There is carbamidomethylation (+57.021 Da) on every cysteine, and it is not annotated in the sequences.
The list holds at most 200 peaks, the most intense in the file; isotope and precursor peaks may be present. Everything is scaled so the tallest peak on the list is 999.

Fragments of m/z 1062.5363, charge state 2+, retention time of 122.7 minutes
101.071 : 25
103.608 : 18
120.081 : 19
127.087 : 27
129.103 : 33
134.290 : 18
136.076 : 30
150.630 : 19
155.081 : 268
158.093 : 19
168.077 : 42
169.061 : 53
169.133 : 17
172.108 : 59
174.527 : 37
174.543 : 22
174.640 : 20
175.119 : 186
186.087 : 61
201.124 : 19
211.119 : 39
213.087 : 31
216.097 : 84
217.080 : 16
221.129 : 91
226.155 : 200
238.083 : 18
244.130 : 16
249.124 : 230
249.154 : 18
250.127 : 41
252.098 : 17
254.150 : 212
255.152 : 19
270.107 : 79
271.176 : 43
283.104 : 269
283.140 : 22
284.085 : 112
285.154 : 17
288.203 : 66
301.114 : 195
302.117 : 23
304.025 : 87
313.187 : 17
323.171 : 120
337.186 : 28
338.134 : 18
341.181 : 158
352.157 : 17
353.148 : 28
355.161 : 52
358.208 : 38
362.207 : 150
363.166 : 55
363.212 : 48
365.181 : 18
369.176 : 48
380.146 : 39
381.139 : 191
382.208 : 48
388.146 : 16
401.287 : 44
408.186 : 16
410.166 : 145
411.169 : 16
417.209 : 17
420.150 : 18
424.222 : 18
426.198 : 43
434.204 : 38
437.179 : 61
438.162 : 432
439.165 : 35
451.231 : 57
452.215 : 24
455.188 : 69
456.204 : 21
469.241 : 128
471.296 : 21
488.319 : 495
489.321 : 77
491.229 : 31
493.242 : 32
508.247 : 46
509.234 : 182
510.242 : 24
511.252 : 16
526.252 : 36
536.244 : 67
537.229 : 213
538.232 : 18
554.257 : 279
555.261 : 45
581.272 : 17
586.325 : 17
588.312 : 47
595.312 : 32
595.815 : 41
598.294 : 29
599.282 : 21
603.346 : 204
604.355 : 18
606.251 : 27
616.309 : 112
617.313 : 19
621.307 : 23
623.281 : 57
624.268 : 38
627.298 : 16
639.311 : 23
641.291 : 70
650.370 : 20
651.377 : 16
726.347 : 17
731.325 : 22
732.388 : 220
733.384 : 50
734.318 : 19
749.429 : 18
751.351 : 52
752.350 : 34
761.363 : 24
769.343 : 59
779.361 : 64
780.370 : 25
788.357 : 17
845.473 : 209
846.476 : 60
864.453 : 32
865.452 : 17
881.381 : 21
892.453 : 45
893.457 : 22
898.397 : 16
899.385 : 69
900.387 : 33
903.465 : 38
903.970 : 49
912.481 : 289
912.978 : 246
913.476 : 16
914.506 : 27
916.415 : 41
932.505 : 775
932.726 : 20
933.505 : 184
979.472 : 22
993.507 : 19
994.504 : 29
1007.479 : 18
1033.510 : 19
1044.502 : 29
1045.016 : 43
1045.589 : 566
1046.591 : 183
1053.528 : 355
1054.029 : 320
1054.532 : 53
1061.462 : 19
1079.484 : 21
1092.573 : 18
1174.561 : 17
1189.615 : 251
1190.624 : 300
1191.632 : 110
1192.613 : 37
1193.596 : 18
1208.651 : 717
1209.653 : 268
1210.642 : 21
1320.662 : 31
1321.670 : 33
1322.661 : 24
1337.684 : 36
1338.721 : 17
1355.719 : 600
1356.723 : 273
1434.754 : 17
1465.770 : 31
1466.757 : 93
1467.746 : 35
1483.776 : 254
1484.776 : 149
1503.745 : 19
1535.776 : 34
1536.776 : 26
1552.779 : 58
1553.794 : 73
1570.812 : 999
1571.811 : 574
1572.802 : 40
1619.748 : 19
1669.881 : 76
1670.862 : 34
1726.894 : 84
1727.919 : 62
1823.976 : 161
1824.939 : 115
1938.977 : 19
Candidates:
  QGDPGVSQFYLSLEDSLLR - secure
Formula: C94H146N24O32
Intensity explained: 72%
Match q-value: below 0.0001
Taxon: Helicobacter cinaedi
Peaks accounted for: {"175.119": "y1", "288.203": "y2", "401.287": "y3", "488.319": "y4", "603.346": "y5", "732.388": "y6", "845.473": "y7", "932.505": "y8", "1045.589": "y9", "1208.651": "y10", "1355.719": "y11", "1483.776": "y12", "1570.812": "y13", "1669.881": "y14", "1726.894": "y15", "912.481": "y16^2", "1938.977": "y17", "186.087": "b2", "301.114": "b3", "455.188": "b5", "554.257": "b6", "641.291": "b7", "769.343": "b8", "916.415": "b9", "1079.484": "b10", "271.176": "y2-NH3", "471.296": "y4-NH3", "586.325": "y5-NH3", "1465.770": "y12-H2O", "1466.757": "y12-NH3", "1553.794": "y13-NH3", "903.970": "y16-NH3^2", "168.077": "b2-H2O", "169.061": "b2-NH3", "283.104": "b3-H2O", "284.085": "b3-NH3", "381.139": "b4-NH3", "437.179": "b5-H2O", "438.162": "b5-NH3", "536.244": "b6-H2O", "537.229": "b6-NH3", "623.281": "b7-H2O", "624.268": "b7-NH3", "898.397": "b9-H2O", "899.385": "b9-NH3", "1174.561": "b11-H2O", "101.071": "a1", "158.093": "a2", "1053.528": "prec-H2O^2", "127.087": "PG-CO internal", "155.081": "PG internal", "201.124": "LS internal", "213.087": "DP internal", "216.097": "SQ internal", "244.130": "GVS internal", "254.150": "PGV internal", "270.107": "GDP internal", "341.181": "PGVS internal", "363.166": "SQF internal", "369.176": "DPGV internal", "424.222": "FYL internal", "469.241": "PGVSQ internal", "511.252": "FYLS internal", "616.309": "PGVSQF internal", "120.081": "immonium F", "136.076": "immonium Y", "255.152": "PGV internal 13C", "302.117": "b3 13C", "439.165": "b5-NH3 13C", "489.321": "y4 13C", "538.232": "b6-NH3 13C", "555.261": "b6 13C", "604.355": "y5 13C", "617.313": "PGVSQF internal 13C", "846.476": "y7 13C", "900.387": "b9-NH3 13C", "912.978": "y16^2 13C", "913.476": "y16^2 13C2", "933.505": "y8 13C", "1046.591": "y9 13C", "1054.029": "prec-H2O^2 13C", "1054.532": "prec-H2O^2 13C2", "1209.653": "y10 13C", "1356.723": "y11 13C", "1484.776": "y12 13C", "1571.811": "y13 13C", "1572.802": "y13 13C2"}

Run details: The sample was prepared from Helicobacter cinaedi CCUG 18818 = ATCC BAA-847. Sample conditions: strain: ATCC BAA-847. Enzymatic digestion was performed using trypsin. The mass spectrometer used for acquisition was Q Exactive HF.